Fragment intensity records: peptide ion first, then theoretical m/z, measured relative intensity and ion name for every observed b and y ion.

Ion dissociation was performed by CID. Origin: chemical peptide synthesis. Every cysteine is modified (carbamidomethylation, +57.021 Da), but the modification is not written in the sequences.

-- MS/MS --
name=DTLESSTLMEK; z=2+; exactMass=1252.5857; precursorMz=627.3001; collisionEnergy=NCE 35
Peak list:
* 217.082 -> 8 <b2>
* 276.155 -> 12 <y2>
* 311.167 -> 1 <y5^2+>
* 330.166 -> 9 <b3>
* 398.199 -> 4 <y7^2+>
* 407.196 -> 35 <y3>
* 459.209 -> 34 <b4>
* 462.721 -> 3 <y8^2+>
* 519.263 -> 51 <y9^2+>
* 520.280 -> 14 <y4>
* 546.241 -> 15 <b5>
* 569.787 -> 9 <y10^2+>
* 621.328 -> 14 <y5>
* 708.360 -> 30 <y6>
* 734.320 -> 4 <b7>
* 795.392 -> 100 <y7>
* 847.404 -> 20 <b8>
* 924.434 -> 70 <y8>
* 978.445 -> 11 <b9>
* 1037.518 -> 30 <y9>
* 1107.487 -> 20 <b10>

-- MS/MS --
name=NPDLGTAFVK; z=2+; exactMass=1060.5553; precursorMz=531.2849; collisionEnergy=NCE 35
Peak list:
* 212.103 -> 13 <b2>
* 246.181 -> 6 <y2>
* 327.130 -> 8 <b3>
* 393.250 -> 11 <y3>
* 425.737 -> 2 <y8^2+>
* 440.214 -> 30 <b4>
* 464.287 -> 11 <y4>
* 474.263 -> 100 <y9^2+>
* 497.235 -> 3 <b5>
* 565.334 -> 10 <y5>
* 598.283 -> 3 <b6>
* 622.356 -> 87 <y6>
* 669.320 -> 2 <b7>
* 735.440 -> 36 <y7>
* 816.389 -> 3 <b8>
* 850.467 -> 22 <y8>
* 915.457 -> 5 <b9>

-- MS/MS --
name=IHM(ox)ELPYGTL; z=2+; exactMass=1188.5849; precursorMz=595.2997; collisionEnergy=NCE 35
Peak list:
* 233.150 -> 6 <y2>
* 251.150 -> 3 <b2>
* 290.171 -> 4 <y3>
* 398.186 -> 1 <b3>
* 450.718 -> 2 <b7^2+>
* 453.234 -> 4 <y4>
* 479.229 -> 6 <b8^2+>
* 527.228 -> 4 <b4>
* 529.752 -> 100 <b9^2+>
* 538.758 -> 9 <y9^2+>
* 550.287 -> 85 <y5>
* 640.312 -> 84 <b5>
* 663.371 -> 3 <y6>
* 737.365 -> 4 <b6>
* 900.428 -> 18 <b7>
* 939.449 -> 1 <y8>
* 957.450 -> 10 <b8>
* 1058.498 -> 6 <b9>